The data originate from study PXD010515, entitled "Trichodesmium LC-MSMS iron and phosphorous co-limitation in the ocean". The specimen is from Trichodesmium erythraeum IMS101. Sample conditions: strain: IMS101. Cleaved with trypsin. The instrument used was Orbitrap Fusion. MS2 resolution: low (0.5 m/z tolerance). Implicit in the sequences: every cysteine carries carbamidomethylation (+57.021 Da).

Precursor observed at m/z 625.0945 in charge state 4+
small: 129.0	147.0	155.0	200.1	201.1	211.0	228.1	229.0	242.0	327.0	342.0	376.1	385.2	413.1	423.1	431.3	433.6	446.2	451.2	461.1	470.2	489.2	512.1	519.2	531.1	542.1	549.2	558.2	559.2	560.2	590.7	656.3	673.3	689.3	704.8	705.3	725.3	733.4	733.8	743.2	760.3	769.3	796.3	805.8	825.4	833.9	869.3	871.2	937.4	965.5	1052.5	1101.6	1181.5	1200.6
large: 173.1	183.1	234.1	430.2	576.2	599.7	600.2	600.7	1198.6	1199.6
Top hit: SLFNNLAAGGSGPIPTGFRPIPVSK
Match confidence: 99%
Modified residues: none
Monoisotopic mass: 2496.3489 Da
Precursor mass error: +0.0 ppm
Explained intensity: 59%
Protein: Phycobiliprotein ApcE (Tery_2209, Q112Y6)
Position in protein: 127-151
Protein's organism: Trichodesmium erythraeum
Observed mass: 2496.349 Da
Peak identities: y1-H2O (129.0), y1 (147.0), a2 (173.1), b2-H2O (183.1), b2 (201.1), y2 (234.1), y4 (430.2), y4 isotope (431.3), b5-H2O (558.2), b5-NH3 (559.2), b5 (576.2), y11 2+ (599.7), y12 2+ (656.3), b6 (689.3), y13 2+ (705.3), y14 2+ (733.8), b7-NH3 (743.2), b7 (760.3), b17-H2O 2+ or b17-NH3 2+ (769.3), y17-NH3 2+ or y17-H2O 2+ (825.4), y17 2+ (833.9), y18 2+ (869.3), y10 (1101.6), y11 (1198.6), y11 isotope (1199.6)